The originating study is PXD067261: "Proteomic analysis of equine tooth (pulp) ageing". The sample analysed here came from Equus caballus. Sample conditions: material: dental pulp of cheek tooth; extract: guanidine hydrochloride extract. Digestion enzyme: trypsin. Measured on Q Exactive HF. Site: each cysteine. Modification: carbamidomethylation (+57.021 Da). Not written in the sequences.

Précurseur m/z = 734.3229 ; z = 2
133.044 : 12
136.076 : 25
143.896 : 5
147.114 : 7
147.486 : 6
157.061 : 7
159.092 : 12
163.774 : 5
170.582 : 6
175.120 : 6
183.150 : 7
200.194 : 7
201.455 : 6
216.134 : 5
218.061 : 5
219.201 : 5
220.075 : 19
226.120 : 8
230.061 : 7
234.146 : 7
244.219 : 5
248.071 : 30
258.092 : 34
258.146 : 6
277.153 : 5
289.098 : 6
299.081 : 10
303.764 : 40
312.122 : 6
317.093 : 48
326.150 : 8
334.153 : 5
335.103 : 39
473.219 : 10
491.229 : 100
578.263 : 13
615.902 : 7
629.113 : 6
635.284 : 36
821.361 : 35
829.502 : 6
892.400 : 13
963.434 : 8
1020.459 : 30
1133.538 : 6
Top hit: CSSLGAAWGSPCSK [99%]
Calculated monoisotopic mass: 1466.6282 Da | Error: +2.1 ppm | Bonds covered: 11 of 13 | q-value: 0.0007 | Neutral mass: 1466.631 Da | Stretches of unproven order: C1-S2, P11-C12
Ion assignments: 491.229 y4, 317.093 b3-H2O, 335.103 b3, 635.284 y6, 821.361 y7, 258.092 int. PC, 1020.459 y10, 248.071 b2, 220.075 a2, 578.263 y5, 892.400 y8, 159.092 immonium W, 133.044 a1, 473.219 y4-H2O, 963.434 y9, 147.114 y1, 230.061 b2-H2O, 234.146 y2, 1133.538 y11, 258.146 int. SLG, 216.134 y2-H2O